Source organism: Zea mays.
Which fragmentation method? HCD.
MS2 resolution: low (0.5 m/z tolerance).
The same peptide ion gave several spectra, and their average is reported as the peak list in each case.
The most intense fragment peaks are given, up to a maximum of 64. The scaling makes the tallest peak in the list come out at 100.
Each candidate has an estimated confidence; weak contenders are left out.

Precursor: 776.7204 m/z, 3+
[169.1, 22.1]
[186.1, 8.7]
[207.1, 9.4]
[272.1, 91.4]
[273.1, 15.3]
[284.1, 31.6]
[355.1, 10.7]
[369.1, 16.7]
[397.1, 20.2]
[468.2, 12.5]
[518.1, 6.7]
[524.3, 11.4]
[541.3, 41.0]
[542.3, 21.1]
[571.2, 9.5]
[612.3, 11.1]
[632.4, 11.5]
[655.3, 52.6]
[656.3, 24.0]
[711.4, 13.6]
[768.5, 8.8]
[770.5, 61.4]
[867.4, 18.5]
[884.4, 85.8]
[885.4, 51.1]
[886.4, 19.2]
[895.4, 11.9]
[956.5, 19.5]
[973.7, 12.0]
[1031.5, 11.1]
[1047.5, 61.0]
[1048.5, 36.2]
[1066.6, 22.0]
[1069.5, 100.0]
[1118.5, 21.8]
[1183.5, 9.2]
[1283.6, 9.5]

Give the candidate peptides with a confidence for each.
VPDALKSPTGDEAYNDNGLVPR
P(correct): 0.99
Other candidates: none found

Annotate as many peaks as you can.
272.1 (y2); 186.1 (y3^2+); 541.3 (y5); 655.3 (y6); 770.5 (y7); 884.4 (y8); 1047.5 (y9); 1118.5 (y10); 973.7 (y18^2+); 1066.6 (y20^2+); 711.4 (b7); 867.4 (y8-17); 632.4 (b13-18^2+); 169.1 (a2); 284.1 (a3); 355.1 (a4); 468.2 (a5); 524.3 (y5-17 or y9^2+); 656.3 (y6 13C); 885.4 (y8 13C); 1048.5 (y9 13C)

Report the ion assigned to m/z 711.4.
The signal at m/z 711.4 corresponds to b7, namely the first 7 residues (VPDALKS), charge 1+.

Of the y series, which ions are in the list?
y2, y3, y5, y6, y7, y8, y9, y10, y18 and y20.

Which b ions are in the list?
b7.